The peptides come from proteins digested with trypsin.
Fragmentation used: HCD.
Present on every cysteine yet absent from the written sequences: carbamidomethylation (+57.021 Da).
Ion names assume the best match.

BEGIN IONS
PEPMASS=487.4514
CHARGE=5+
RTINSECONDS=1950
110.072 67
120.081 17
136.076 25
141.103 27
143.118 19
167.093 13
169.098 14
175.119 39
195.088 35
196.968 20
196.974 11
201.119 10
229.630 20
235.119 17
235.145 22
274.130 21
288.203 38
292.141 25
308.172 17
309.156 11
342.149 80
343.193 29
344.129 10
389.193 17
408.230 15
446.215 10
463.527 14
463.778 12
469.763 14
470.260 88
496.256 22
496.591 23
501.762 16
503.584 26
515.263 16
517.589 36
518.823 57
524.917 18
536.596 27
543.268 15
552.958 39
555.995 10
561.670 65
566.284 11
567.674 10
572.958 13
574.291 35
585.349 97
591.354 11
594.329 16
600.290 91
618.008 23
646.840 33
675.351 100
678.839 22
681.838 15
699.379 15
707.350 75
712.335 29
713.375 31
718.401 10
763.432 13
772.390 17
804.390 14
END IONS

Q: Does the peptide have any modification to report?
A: Yes, it bears oxidation on M16.

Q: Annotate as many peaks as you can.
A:
175.119 y1
288.203 y2
699.379 y6
501.762 y8 2+
566.284 y9 2+
678.839 y11 2+
707.350 y12 2+
517.589 y13 3+
804.390 y14 2+
536.596 y14 3+
574.291 y15 3+
292.141 b3
389.193 b4
543.268 b6
600.290 b7
713.375 b8
469.763 y8-CH4SO 2+
646.840 y11-CH4SO 2+
675.351 y12-CH4SO 2+
772.390 y14-CH4SO 2+
274.130 b3-H2O
308.172 int. LGH
309.156 int. PPGG
110.072 H immonium

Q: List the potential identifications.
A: GPHPPGGLLGHGPQEM(ox)RGPQEIR (99%)

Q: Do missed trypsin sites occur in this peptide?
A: The count is 1, after R17.

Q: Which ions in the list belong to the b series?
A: b3, b4, b6, b7 and b8.